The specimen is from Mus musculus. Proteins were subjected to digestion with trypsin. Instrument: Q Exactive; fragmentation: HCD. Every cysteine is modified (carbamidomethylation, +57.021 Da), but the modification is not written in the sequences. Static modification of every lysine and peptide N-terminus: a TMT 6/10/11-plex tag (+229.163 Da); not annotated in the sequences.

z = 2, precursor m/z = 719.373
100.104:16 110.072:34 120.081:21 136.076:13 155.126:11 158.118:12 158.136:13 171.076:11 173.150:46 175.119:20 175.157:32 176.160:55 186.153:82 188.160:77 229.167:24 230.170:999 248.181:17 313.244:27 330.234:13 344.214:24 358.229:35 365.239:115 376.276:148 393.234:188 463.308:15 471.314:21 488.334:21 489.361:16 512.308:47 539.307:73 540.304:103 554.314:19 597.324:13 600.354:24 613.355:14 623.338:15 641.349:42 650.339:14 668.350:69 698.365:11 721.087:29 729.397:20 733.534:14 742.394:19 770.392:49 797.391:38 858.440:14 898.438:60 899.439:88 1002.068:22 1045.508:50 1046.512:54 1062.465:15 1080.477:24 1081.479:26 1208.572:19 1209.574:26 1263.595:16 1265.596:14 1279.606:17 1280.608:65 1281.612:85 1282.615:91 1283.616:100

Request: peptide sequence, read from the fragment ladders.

At charge 2+, a precursor m/z of 719.373 gives a neutral mass of 1436.731 Da.

y ions: C-terminus first, starting mass water plus a proton (19.018):
y1 376.276: +357.258 = K(+229.16)
y2 539.307: +163.031 = M(+31.99)
y3 668.350: +129.043 = E
y4 797.391: +129.041 = E
y5 898.438: +101.047 = T
y6 1045.508: +147.070 = F
From: last y ion; to: whole peptide (MH+); difference: 392.23 = Y with the terminal +229.16

The b ions, taken from the N-terminus, build up from a proton (1.007):
b1 393.234: +392.227 = Y with the terminal +229.16
b2 540.304: +147.070 = F
b3 641.349: +101.045 = T
b4 770.392: +129.043 = E
b5 899.439: +129.047 = E
b6 1062.465: +163.026 = M(+31.99)
The last b ion falls 357.26 short of MH+ minus water, which corresponds to K(+229.16)

Peptide match YFTEEM(diox)K; calc. mass 1436.726 Da.

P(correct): 0.90
Ion assignments: intact tag at 230.17, b1 at 393.23, y1 at 376.28, a1 at 365.24, b2 at 540.30, b5 at 899.44, y2 at 539.31, y3 at 668.35, y5 at 898.44, y6 M+1 at 1046.51, y6 at 1045.51, b4 at 770.39, a2 at 512.31, b3 at 641.35, y4 at 797.39, imm. F at 120.08, a4 at 742.39, b6 at 1062.47, b3-H2O at 623.34, y3-H2O at 650.34, a3 at 613.36, imm. Y at 136.08